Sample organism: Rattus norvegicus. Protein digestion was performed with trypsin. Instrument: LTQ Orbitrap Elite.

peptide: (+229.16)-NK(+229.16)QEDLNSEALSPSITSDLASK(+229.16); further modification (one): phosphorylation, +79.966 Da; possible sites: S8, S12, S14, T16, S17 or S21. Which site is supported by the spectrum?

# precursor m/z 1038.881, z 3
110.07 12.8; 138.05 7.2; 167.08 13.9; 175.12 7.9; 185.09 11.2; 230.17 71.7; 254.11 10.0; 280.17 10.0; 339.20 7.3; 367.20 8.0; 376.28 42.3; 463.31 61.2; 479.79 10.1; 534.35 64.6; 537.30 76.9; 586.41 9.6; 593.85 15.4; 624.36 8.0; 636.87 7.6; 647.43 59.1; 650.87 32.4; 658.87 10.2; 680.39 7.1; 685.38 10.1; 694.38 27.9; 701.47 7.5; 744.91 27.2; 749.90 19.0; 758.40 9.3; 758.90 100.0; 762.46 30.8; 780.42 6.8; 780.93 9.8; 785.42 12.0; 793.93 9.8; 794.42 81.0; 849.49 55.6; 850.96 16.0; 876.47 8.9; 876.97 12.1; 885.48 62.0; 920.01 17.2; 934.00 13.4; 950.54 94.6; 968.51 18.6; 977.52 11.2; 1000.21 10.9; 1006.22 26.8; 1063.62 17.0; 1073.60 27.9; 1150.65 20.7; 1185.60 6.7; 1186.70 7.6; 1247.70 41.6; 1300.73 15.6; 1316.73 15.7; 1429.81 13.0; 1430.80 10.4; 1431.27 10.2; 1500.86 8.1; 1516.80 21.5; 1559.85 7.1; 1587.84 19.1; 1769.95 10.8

A modification at S12 accounts for y10++ at 624.36, y9 at 1150.65 and y10 at 1247.70, whereas one at S14 does not. b8++ at 694.38, b9++ at 758.90 and b10++ at 794.42 can be matched with the modification on S12, but not with it on S8. Supporting ion data: y7 at 950.54, y9 at 1150.65 and y10 at 1247.70. Fit: S12, not T16. The site is S12, that is, (+229.16)-NK(+229.16)QEDLNSEALS(+79.97)PSITSDLASK(+229.16).

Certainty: confident, 99%
Explained peaks: int(PS-H2O) = 167.08; int(PS) = 185.09; intact tag = 230.17; y1 = 376.28; y2 = 463.31; b4++ = 479.79; y3 = 534.35; b5++ = 537.30; b6++ = 593.85; y10++ = 624.36; y4 = 647.43; b7++ = 650.87; y11-H3PO4++ = 658.87; b8-H2O++ = 685.38; b8++ = 694.38; b2 = 701.47; b9-H2O++ = 749.90; b9++ = 758.90; y5 = 762.46; b10-H2O++ = 785.42; b10++ = 794.42; y6 = 849.49; b11++ = 850.96; b12-H3PO4++ = 885.48; b13-H3PO4++ = 934.00; y7 = 950.54; b14-H3PO4++ = 977.52; p-H3PO4+++ = 1006.22; y8 = 1063.62; b5 = 1073.60; y9 = 1150.65; y10 = 1247.70; b7 = 1300.73; y11-H3PO4 = 1316.73; y12-H3PO4 = 1429.81; y13-H3PO4 = 1500.86; b9 = 1516.80; a10 = 1559.85; b10 = 1587.84; b12-H3PO4 = 1769.95